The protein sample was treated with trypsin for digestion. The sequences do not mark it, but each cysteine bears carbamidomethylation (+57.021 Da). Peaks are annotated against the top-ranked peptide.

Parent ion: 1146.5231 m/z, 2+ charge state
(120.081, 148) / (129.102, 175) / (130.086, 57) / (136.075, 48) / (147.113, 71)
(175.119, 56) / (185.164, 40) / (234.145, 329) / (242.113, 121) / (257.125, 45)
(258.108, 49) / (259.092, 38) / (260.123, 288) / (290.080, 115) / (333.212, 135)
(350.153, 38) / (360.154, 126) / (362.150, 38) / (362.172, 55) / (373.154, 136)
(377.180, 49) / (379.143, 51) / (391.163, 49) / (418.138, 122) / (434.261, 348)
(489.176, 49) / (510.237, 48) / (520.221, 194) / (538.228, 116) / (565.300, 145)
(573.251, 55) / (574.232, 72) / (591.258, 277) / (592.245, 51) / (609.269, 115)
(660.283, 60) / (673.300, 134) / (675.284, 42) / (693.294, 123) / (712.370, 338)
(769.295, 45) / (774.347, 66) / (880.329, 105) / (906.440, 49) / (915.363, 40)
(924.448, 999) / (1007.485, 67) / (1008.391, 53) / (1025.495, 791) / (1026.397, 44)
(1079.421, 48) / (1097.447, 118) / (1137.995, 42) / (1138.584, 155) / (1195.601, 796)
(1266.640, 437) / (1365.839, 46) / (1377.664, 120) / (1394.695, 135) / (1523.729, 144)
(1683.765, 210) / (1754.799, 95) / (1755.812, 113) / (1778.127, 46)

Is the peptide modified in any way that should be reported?
No, there is none to report.

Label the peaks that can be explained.
- 1195.601: y11
- 1266.640: y12
- 234.145: y2
- 260.123: b3
- 591.258: b6-H2O
- 1683.765: y15
- 520.221: b5-H2O
- 129.102: y1-H2O
- 1138.584: y10
- 120.081: imm F
- 1523.729: y14
- 373.154: b4-H2O
- 1394.695: y13
- 360.154: internal PDF
- 418.138: internal CEQ
- 242.113: b3-H2O
- 1377.664: y13-NH3
- 1097.447: b10
- 538.228: b5
- 609.269: b6
- 290.080: internal CE
- 1755.812: y16 iso1
- 880.329: b8-H2O
- 1754.799: y16
- 147.113: y1
- 130.086: y1-NH3
- 1008.391: b9-H2O
- 379.143: internal FAC
- 592.245: internal PDFMT
- 258.108: internal EQ
- 391.163: b4
- 489.176: internal ACEQ
- 510.237: a5
- 1079.421: b10-H2O
- 769.295: b7
- 257.125: internal QAG
- 1026.397: b9
- 1137.995: parent-NH3++
- 350.153: internal MFA

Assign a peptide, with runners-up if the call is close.
1. TGTMFACEQAGVTPDFMTISK (near certain, 99%)

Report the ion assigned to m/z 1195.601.
You are looking at y11 at m/z 1195.601, which corresponds to the last 11 residues (GVTPDFMTISK), charge 1+.

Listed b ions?
b3, b4, b5, b6, b7, b9 and b10.

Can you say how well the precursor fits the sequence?
The theoretical value, m/z 1146.5209, yields a relative error of +1.9 ppm.

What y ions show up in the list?
y1, y2, y10, y11, y12, y13, y14, y15 and y16.